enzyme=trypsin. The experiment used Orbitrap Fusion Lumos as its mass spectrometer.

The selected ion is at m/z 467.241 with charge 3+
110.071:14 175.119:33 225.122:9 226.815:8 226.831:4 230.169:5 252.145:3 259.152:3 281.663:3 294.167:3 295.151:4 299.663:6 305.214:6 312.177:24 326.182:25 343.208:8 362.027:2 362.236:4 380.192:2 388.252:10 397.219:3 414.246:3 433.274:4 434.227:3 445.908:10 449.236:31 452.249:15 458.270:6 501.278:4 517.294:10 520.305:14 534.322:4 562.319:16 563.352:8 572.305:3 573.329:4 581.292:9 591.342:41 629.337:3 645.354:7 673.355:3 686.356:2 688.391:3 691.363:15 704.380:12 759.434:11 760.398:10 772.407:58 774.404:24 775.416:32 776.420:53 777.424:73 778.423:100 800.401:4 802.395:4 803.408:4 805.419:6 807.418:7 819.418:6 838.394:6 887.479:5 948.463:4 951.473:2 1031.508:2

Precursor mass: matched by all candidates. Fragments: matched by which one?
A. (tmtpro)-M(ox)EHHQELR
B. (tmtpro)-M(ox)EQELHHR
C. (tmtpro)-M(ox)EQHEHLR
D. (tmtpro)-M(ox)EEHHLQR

Answer: B
Matched ions (b and y): 5 for A, 13 for B, 6 for C and 5 for D.

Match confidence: 0.99
Identified fragments:
110.071  immonium H
175.119  y1
225.122  y3^2
281.663  y4^2
294.167  y2-18
295.151  y2-17
305.214  tag ion
312.177  y2
380.192  int(ELH)
445.908  precursor-64^3
449.236  y3
452.249  b1
517.294  b2-64
562.319  y4
581.292  b2
645.354  b3-64
673.355  y5-18
691.363  y5
802.395  y6-17
819.418  y6
838.394  b4
887.479  b5-64
948.463  y7
951.473  b5